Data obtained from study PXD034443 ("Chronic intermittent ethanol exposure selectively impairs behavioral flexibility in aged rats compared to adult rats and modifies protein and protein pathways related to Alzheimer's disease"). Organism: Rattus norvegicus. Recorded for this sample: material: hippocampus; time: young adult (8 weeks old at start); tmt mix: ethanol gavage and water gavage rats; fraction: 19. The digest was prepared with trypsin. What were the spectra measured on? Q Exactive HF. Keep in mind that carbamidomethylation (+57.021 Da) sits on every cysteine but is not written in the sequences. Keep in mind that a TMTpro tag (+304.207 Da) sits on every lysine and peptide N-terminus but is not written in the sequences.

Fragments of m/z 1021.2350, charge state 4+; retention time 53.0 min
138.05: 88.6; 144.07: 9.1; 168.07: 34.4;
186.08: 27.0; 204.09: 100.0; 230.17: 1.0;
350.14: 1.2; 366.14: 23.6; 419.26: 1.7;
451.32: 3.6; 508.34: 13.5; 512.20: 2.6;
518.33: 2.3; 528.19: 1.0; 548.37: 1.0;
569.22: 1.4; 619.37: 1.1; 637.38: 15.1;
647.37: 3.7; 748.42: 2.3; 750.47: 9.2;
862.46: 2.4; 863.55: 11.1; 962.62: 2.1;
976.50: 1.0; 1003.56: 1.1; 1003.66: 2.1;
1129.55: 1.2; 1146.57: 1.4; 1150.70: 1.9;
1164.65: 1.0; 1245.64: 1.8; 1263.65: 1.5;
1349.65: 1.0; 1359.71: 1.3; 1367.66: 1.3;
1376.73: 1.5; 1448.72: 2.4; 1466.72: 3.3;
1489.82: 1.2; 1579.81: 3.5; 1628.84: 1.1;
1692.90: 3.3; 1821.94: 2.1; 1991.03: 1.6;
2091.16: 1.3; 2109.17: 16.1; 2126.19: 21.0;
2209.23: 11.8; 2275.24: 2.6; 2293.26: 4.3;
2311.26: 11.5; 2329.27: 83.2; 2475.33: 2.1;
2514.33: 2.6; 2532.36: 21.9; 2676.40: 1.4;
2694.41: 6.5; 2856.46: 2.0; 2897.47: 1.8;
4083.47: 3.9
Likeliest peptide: NVETNNSTVLIEGK with an N-glycan of about 1956 Da, composition not settled (fairly high)
Matched peaks: y1 at 451.32, y2 at 508.34, y3 at 637.38, y4 at 750.47, y5 at 863.55, y6 at 962.62, y8 at 1150.70, b1 at 419.26, b2 at 518.33, b3 at 647.37, b4 at 748.42, b5 at 862.46, b6 at 976.50, b9 at 1263.65, b10 at 1376.73, b11 at 1489.82, b8-18 at 1146.57, b9-18 at 1245.64, b10-17 at 1359.71, a3 at 619.37, HexNAc fragment at 138.05, HexNAc fragment at 144.07, HexNAc-2H2O at 168.07, HexNAc-H2O at 186.08, HexNAc at 204.09, HexHexNAc at 366.14, HexHexNAcFuc at 512.20, Hex2HexNAc at 528.19, Y0 at 2126.19, Y1 at 2329.27, Y1+Fuc at 2475.33, Y2 at 2532.36, Y3 at 2694.41, Y4 at 2856.46